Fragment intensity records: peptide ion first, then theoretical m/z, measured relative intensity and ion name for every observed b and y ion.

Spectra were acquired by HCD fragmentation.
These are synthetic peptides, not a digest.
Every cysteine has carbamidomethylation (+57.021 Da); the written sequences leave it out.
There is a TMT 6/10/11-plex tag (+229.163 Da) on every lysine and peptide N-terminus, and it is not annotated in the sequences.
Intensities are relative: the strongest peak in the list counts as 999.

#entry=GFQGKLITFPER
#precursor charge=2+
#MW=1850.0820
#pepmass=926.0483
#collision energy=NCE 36
Product m/z,RelativeIntensity,label
175.119,639,y1
287.192,470,b1
304.162,30,y2
401.214,350,y3
434.260,999,b2
545.345,180,b6^2
562.319,220,b3
601.887,300,b7^2
616.882,20,y8^2
619.340,50,b4
645.393,80,y9^2
649.330,230,y5
652.411,440,b8^2
709.422,90,y10^2
725.945,380,b9^2
762.414,140,y6
774.471,30,b10^2
782.956,90,y11^2
838.992,210,b11^2
875.499,180,y7
976.598,240,b5
1089.682,270,b6
1202.766,270,b7
1232.756,40,y8
1289.778,200,y9
1303.814,200,b8
1417.836,110,y10
1450.882,130,b9
1547.935,20,b10
1564.905,60,y11
1676.978,230,b11
END

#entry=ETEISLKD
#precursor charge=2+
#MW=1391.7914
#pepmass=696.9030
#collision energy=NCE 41
Product m/z,RelativeIntensity,label
359.213,649,b1
460.260,300,b2
491.303,430,y2
589.303,999,b3
604.387,260,y3
630.384,280,b7^2
691.419,509,y4
702.387,509,b4
789.419,500,b5
804.503,190,y5
902.503,230,b6
933.545,100,y6
1034.593,120,y7
END

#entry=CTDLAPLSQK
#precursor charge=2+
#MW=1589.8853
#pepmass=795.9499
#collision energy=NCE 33
Product m/z,RelativeIntensity,label
376.276,350,y1
390.201,250,b1
401.255,20,y5^2
491.249,80,b2
504.334,150,y2
591.366,280,y3
606.275,909,b3
704.450,50,y4
719.360,430,b4
790.397,789,b5
801.503,999,y5
872.540,260,y6
887.449,30,b6
985.624,270,y7
1000.534,80,b7
1087.566,40,b8
1100.651,50,y8
1201.699,80,y9
1215.624,40,b9
END

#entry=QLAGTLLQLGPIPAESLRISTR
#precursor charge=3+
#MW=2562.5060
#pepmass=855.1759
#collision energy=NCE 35
Product m/z,RelativeIntensity,label
175.119,440,y1
276.167,40,y2
316.696,30,y5^2
358.229,579,b1
363.199,80,y3
416.754,310,y7^2
471.313,350,b2
476.283,120,y4
542.350,320,b3
565.320,500,y10^2
599.371,150,b4
621.862,30,y11^2
632.384,30,y5
670.388,340,y12^2
698.899,490,y13^2
700.419,629,b5
755.441,220,y14^2
813.503,999,b6
819.470,230,y15^2
832.500,130,y7
876.012,170,y16^2
926.587,749,b7
932.554,130,y17^2
961.543,40,y8
983.078,90,y18^2
1011.589,300,y19^2
1032.580,50,y9
1044.623,100,b18^2
1047.108,420,y20^2
1054.646,599,b8
1103.650,599,y21^2
1129.632,519,y10
1144.681,50,b20^2
1167.730,410,b9
1195.204,250,b21^2
1224.751,320,b10
1339.769,130,y12
1396.791,200,y13
1434.888,80,b12
1509.875,60,y14
END

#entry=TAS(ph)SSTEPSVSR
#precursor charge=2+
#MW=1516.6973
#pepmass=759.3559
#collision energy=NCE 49
Product m/z,RelativeIntensity,label
175.119,999,y1
262.151,170,y2
331.218,549,b1
361.219,80,y3
402.255,220,b2
448.251,60,y4
545.304,979,y5
674.347,60,y6
END